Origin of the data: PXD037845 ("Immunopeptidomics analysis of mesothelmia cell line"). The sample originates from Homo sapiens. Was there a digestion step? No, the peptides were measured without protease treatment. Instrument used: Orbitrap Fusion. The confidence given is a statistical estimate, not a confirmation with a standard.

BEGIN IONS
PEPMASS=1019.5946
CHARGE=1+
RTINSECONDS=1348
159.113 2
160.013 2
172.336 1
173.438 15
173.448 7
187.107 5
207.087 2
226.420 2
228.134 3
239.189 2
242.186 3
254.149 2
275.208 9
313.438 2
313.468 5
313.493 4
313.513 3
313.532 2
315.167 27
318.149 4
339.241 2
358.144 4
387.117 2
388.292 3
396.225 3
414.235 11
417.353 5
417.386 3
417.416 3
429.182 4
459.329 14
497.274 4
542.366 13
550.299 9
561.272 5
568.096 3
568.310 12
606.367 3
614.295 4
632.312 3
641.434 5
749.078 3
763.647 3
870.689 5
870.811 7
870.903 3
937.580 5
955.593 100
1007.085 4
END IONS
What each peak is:
- 955.593: prec-CH4SO
- 315.167: b3
- 459.329: y4
- 542.366: y5-CH4SO
- 568.310: b6-CH4SO
- 414.235: b4
- 275.208: y2
- 561.272: b5
- 187.107: b2
- 641.434: y6-CH4SO
- 497.274: b5-CH4SO
- 318.149: VM(+15.99)A internal
- 614.295: b6-H2O
- 388.292: y3
- 632.312: b6
- 396.225: b4-H2O
- 606.367: y5
- 159.113: a2
Ranked matches: {"SVQVM(+15.99)ALKK": "very high"}
Elemental formula: C44H82N12O13S | Calculated monoisotopic mass: 1018.5845 Da | Error: +2.8 ppm | Intensity explained: 66% | Bonds covered: 6 of 8 | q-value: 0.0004 | Protein match: Transportin-3 (TNPO3, Q9Y5L0) | Residues: 586-594 | Species: Homo sapiens | Neutral mass: 1018.587 Da